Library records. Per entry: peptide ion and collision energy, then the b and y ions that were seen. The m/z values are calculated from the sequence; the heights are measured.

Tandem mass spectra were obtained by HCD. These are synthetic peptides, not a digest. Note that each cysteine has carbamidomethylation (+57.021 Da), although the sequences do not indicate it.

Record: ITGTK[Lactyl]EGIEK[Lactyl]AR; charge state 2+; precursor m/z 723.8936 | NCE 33
(175.1190 0.21) = y1
(215.1390 0.21) = b2
(246.1561 0.12) = y2
(272.1605 0.02) = b3
(373.2082 0.02) = b4
(373.2138 0.02) = y6(2+)
(380.1978 0.01) = b7(2+)
(446.2722 0.18) = y3
(537.7931 0.08) = y8(2+)
(573.3243 0.02) = b5
(575.3148 0.32) = y4
(588.3170 0.02) = y9(2+)
(667.3515 0.04) = y11(2+)
(688.3988 0.10) = y5
(702.3668 0.03) = b6
(745.4203 1.00) = y6
(874.4629 0.89) = y7
(1074.5790 0.39) = y8
(1175.6266 0.09) = y9
(1232.6481 0.53) = y10
(1333.6958 0.13) = y11

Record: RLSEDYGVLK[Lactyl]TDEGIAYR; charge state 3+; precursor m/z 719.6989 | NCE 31
(175.1190 0.76) = y1
(338.1823 0.13) = y2
(354.6874 0.02) = y6(2+)
(409.2194 0.38) = y3
(411.1931 0.13) = b7(2+)
(412.2009 0.09) = y7(2+)
(462.7247 0.02) = y8(2+)
(486.2671 0.01) = b4
(517.2693 0.03) = b9(2+)
(522.3035 0.03) = y4
(579.3250 0.20) = y5
(601.2940 0.19) = b5
(619.3248 0.02) = y10(2+)
(667.8512 0.04) = b11(2+)
(697.3698 0.07) = y12(2+)
(708.3675 0.51) = y6
(725.3646 0.07) = b12(2+)
(764.3574 0.08) = b6
(789.8859 0.06) = b13(2+)
(821.3788 0.69) = b7
(823.3945 0.58) = y7
(836.4149 0.01) = y14(2+)
(920.4472 0.58) = b8
(924.4421 1.00) = y8
(1033.5312 0.42) = b9
(1124.5582 0.53) = y9
(1233.6473 0.07) = b10
(1237.6423 0.23) = y10
(1334.6951 0.02) = b11
(1635.7860 0.01) = b14

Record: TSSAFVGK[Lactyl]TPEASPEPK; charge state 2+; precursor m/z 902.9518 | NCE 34
(147.1128 0.08) = y1
(189.0870 0.07) = b2
(244.1656 0.35) = y2
(276.1190 0.06) = b3
(347.1561 0.10) = b4
(470.2609 0.36) = y4
(494.2245 0.10) = b5
(557.2930 0.16) = y5
(593.2930 0.06) = b6
(628.3301 0.18) = y6
(668.3250 0.02) = b13(2+)
(854.4254 0.76) = y8
(955.4731 0.40) = y9
(1155.5892 0.14) = y10
(1212.6107 1.00) = y11
(1311.6791 0.36) = y12
(1458.7474 0.11) = y13

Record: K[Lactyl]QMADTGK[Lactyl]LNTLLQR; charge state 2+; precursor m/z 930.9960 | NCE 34
(175.1190 0.28) = y1
(303.1775 0.20) = y2
(329.1819 1.00) = b2
(416.2616 0.23) = y3
(460.2224 0.44) = b3
(529.3456 0.10) = y4
(531.2595 0.06) = b4
(630.3933 0.16) = y5
(646.2865 0.06) = b5
(744.4363 0.31) = y6
(857.5203 0.43) = y7
(1004.4717 0.04) = b8
(1057.6365 0.14) = y8
(1114.6578 0.49) = y9
(1215.7056 0.63) = y10
(1330.7325 0.60) = y11
(1401.7697 0.61) = y12
(1532.8101 0.85) = y13
(1660.8687 0.05) = y14

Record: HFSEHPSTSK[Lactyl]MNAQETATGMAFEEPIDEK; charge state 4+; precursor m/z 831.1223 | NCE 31
(143.0709 0.01) = b2(2+)
(147.1128 0.19) = y1
(276.1554 0.32) = y2
(285.1346 0.22) = b2
(301.1632 0.10) = y5(2+)
(319.6377 0.03) = b5(2+)
(368.1641 0.04) = b6(2+)
(391.1823 0.30) = y3
(404.1878 0.43) = b10(3+)
(411.6801 0.09) = b7(2+)
(447.8679 0.02) = b11(3+)
(462.2039 0.01) = b8(2+)
(485.8822 0.09) = b12(3+)
(501.2092 0.10) = b4
(503.7400 0.03) = y8(2+)
(504.2664 0.04) = y4
(505.7200 0.05) = b9(2+)
(509.5613 0.49) = b13(3+)
(539.2586 0.01) = y9(2+)
(552.2474 0.05) = b14(3+)
(595.2617 0.19) = b15(3+)
(601.3192 1.00) = y5
(604.7788 0.01) = y10(2+)
(605.7780 0.21) = b10(2+)
(628.9442 0.22) = b16(3+)
(633.2896 0.01) = y11(2+)
(638.2681 0.42) = b5
(652.6232 0.02) = b17(3+)
(671.2982 0.27) = b11(2+)
(683.8134 0.02) = y12(2+)
(686.3058 0.09) = b18(3+)
(705.3130 0.13) = b19(3+)
(728.3197 0.40) = b12(2+)
(730.3618 0.27) = y6
(735.3209 0.01) = b6
(763.8383 0.42) = b13(2+)
(827.8676 0.41) = b14(2+)
(859.4044 0.45) = y7
(892.3889 0.38) = b15(2+)
(895.4070 0.01) = y24(3+)
(898.4064 0.01) = y16(2+)
(923.4006 0.03) = b8
(933.9249 0.14) = y17(2+)
(942.9127 0.17) = b16(2+)
(978.4313 0.07) = b17(2+)
(1006.4728 0.71) = y8
(1010.4326 0.04) = b9
(1028.9551 0.05) = b18(2+)
(1056.4667 0.01) = y19(2+)
(1057.4658 0.21) = b19(2+)
(1077.5099 0.39) = y9
(1122.9861 0.12) = b20(2+)
(1158.5046 0.09) = b21(2+)
(1208.5504 0.10) = y10
(1210.5487 0.09) = b10
(1232.0388 0.01) = b22(2+)
(1265.5718 0.21) = y11
(1296.5602 0.02) = b23(2+)
(1341.5892 0.04) = b11
(1342.6069 0.01) = y24(2+)
(1361.0814 0.01) = b24(2+)
(1366.6195 0.18) = y12
(1437.6566 0.02) = y13
(1455.6321 0.02) = b12
(1526.6693 0.03) = b13
(1538.7043 0.01) = y14
(1654.7278 0.01) = b14

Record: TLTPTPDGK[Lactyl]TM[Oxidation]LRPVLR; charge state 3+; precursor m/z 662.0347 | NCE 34
(175.1190 0.62) = y1
(215.1390 0.98) = b2
(288.2030 0.09) = y2
(316.1867 0.18) = b3
(484.3242 0.14) = y4
(611.3399 0.05) = b6
(629.8687 0.49) = y10(2+)
(687.3821 0.19) = y11(2+)
(735.9085 1.00) = y12(2+)
(786.4323 0.23) = y13(2+)
(834.9587 0.91) = y14(2+)
(885.4825 0.22) = y15(2+)